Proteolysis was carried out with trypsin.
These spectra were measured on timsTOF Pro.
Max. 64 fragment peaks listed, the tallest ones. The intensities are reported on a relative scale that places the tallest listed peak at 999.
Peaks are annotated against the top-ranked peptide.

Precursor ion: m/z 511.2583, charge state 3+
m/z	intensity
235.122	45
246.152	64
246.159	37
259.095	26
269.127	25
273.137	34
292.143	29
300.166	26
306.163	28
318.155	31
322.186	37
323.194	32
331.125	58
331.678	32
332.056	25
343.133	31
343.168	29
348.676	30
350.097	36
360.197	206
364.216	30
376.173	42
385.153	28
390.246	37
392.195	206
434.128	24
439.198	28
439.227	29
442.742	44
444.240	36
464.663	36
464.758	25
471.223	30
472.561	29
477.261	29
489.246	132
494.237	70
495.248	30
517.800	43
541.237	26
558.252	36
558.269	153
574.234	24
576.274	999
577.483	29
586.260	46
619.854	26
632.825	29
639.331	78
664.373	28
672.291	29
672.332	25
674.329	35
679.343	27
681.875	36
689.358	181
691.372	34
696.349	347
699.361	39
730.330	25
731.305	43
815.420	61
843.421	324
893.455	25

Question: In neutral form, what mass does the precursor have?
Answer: 1530.753 Da. Working: subtract the proton mass 1.00728 from the m/z, then multiply by 3.

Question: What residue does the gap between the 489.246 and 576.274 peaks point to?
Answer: gap=87.028; residue=serine (S); residue mass=87.032

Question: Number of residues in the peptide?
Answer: Length: 14 residues.

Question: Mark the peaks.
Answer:
y5	576.274
b7	696.349
b8	843.421
y3	360.197
y6	689.358
y5-H2O	558.269
y4	489.246
b6	639.331
a8	815.420
internal SEN	331.125
internal HP	235.122
b3	322.186
y2	246.159
y12^2	674.329
b7^2	348.676
y4-H2O	471.223
y3-NH3	343.168
internal HPG	292.143
b13^2	679.343
y6-NH3	672.332
y8	893.455

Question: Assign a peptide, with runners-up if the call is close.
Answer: AIHPGYGFLSENAR (99%)